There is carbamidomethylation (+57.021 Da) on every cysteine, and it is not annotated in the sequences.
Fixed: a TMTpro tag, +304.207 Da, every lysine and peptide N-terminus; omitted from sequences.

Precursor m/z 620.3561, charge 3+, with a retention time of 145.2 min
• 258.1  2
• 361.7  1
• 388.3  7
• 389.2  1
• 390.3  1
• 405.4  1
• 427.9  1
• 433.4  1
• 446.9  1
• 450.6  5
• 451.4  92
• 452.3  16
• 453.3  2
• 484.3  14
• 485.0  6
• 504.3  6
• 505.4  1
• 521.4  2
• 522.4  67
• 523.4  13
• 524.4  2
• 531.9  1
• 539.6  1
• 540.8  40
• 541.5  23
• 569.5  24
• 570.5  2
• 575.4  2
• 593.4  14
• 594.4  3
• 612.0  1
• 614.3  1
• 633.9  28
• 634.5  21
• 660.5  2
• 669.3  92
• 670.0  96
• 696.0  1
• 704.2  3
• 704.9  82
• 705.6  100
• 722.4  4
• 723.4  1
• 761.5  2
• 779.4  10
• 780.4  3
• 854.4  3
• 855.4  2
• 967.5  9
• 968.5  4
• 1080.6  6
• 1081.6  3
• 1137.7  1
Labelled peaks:
- y(1), 451.4
- y(2), 522.4
- y(3), 593.4
- y(4), 722.4
- y(5), 779.4
- b(4), 854.4
- b(5), 967.5
- b(5)^2+, 484.3
- b(6), 1080.6
- b(6)^2+, 540.8
- b(7), 1137.7
- b(7)^2+, 569.5
- b(8)^2+, 633.9
- b(9)^2+, 669.3
- b(10)^2+, 704.9
- y(2)-18, 504.3
- y(5)-18, 761.5
- b(2)-18, 521.4
- y(1) isotope, 452.3
- y(2)-18 isotope, 505.4
- y(2) isotope, 523.4
- y(3) isotope, 594.4
- y(4) isotope, 723.4
- y(5) isotope, 780.4
- b(4) isotope, 855.4
- b(5) isotope, 968.5
- b(6) isotope, 1081.6
Interpretation: SFWELIGEAAK
Confidence in the match: 99%
Chemical formula: C75[13C]14H137N15[15N]4O23; Monoisotopic mass: 1858.0486 Da; Mass error: -1.1 ppm; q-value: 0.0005; Protein: Protein S100-A14 (S100A14, Q9HCY8); Measured neutral mass: 1858.046 Da; Residues whose order the peaks leave open: S1-E4

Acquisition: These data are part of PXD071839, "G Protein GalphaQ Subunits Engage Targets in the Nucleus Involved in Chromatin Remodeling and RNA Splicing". Origin (species): Homo sapiens. Conditions of this sample: strain: HEK293A; material: cells; extract: streptavidin pulldown of biotinylated proteins; multiplexed conditions: Galphaq(Q209L)-TurboID, Galphaq(wild type)-TurboID, TurboID-CaaX control. The enzyme used for digestion was trypsin. Instrument: Orbitrap Fusion (fragmentation by CID). Fragment tolerance: 0.5 m/z.